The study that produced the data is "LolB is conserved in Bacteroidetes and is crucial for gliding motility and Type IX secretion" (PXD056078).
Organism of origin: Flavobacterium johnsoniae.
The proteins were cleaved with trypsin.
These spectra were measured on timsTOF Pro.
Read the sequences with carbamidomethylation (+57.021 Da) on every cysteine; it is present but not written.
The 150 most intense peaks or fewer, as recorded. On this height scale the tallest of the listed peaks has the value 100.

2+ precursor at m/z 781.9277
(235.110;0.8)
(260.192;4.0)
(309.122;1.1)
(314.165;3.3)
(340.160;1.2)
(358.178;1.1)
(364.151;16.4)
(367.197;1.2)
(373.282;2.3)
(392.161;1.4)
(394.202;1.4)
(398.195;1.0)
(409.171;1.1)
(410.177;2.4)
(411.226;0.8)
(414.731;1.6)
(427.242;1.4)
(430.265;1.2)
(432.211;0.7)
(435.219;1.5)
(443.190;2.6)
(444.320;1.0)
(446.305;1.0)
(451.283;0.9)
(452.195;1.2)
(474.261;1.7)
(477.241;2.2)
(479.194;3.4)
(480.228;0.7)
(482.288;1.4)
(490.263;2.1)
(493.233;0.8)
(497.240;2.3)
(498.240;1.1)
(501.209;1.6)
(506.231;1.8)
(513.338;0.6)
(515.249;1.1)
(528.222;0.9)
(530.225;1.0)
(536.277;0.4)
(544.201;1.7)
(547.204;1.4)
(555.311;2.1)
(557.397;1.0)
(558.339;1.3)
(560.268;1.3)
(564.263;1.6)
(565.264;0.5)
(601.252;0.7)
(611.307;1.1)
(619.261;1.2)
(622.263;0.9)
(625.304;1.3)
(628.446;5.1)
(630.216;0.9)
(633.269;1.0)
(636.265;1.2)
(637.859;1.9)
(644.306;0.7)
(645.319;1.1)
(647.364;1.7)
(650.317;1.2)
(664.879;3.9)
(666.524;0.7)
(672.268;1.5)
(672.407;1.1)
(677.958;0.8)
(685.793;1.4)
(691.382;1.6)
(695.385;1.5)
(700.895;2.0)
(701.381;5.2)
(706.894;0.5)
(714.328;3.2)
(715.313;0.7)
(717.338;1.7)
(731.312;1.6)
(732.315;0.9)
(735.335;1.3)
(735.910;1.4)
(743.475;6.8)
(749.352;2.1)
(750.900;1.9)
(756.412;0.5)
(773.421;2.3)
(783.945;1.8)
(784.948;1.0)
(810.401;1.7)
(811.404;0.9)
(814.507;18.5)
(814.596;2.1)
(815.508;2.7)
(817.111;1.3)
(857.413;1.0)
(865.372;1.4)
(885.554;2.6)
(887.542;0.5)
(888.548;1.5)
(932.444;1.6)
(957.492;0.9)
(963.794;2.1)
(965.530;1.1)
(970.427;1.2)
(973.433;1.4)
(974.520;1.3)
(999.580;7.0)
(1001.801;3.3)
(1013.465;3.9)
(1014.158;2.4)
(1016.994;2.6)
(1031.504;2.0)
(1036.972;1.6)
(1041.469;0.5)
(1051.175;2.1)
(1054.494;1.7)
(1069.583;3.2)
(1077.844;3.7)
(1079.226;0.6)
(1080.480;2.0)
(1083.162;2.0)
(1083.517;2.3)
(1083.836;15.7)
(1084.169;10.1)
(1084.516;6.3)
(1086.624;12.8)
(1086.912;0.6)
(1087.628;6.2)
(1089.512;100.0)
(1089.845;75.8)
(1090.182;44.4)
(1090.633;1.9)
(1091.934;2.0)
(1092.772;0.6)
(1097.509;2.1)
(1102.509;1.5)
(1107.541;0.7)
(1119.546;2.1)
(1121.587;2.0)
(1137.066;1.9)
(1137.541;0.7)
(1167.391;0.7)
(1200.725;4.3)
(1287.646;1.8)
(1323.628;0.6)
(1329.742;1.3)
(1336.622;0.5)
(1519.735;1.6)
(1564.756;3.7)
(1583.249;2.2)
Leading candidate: YAELSNAADAIALLK (prob. 50%); or YAELSNAADAIAILK (prob. 50%)
Observed mass: 1561.841 Da
Fragment ions for the leading candidate:
260.192 → y2
373.282 → y3
444.320 → y4
557.397 → y5
628.446 → y6
743.475 → y7
814.507 → y8
885.554 → y9
999.580 → y10
1086.624 → y11
664.879 → y13(2+)
235.110 → b2
364.151 → b3
477.241 → b4
564.263 → b5
749.352 → b7
1119.546 → b11
1069.583 → y11-NH3
691.382 → y14-H2O(2+)
1102.509 → b11-NH3
536.277 → a5
773.421 → precursor-NH3(2+)
565.264 → b5 iso1
815.508 → y8 iso1
1087.628 → y11 iso1